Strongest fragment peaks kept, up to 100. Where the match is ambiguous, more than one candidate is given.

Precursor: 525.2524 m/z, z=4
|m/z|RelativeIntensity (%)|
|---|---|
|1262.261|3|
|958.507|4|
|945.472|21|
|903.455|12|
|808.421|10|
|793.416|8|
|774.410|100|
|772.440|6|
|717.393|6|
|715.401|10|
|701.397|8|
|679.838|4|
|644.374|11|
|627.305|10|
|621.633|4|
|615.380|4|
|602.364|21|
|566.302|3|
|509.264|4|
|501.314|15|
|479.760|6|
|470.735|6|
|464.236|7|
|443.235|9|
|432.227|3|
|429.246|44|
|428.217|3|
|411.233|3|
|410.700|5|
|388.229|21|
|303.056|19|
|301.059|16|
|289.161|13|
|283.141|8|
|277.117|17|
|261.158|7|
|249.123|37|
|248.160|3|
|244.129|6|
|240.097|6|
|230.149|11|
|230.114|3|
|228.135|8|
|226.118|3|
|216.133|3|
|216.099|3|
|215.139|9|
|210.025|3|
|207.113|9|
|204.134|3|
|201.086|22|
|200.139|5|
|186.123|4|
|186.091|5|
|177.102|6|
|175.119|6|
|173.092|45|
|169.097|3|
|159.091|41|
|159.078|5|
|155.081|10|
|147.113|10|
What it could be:
1) AEQEDKFYEWASK(+57.02)PANK	likely, 65%
2) something else	unlikely, 35%
Precursor neutral mass: 2096.980 Da
Annotation:
a2: 173.092
y4: 429.246
immonium W: 159.091
b2: 201.086
y1: 147.113
y6: 701.397
int. PAN: 283.141
y2: 261.158
y8++: 479.760
y2-NH3: 244.129
y7: 772.440
y8: 958.507
y12+++: 509.264
y4-H2O: 411.233

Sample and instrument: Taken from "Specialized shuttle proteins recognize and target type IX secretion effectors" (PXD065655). Species: Flavobacterium johnsoniae. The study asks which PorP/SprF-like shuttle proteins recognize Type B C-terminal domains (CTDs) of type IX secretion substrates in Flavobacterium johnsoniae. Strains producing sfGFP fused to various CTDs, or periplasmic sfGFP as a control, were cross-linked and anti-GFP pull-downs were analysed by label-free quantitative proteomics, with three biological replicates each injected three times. Experimental condition: strain: CJ1827 (streptomycin-resistant derivative of ATCC 17061); material: cell lysate; medium: Casitone Yeast Extract (CYE); extract: anti-GFP co-immunoprecipitation after DSSO cross-linking. Protein digestion was performed with trypsin. Instrument of acquisition: Q Exactive Plus. Fragment peaks have been charge-reduced to 1+ wherever their charge could be determined.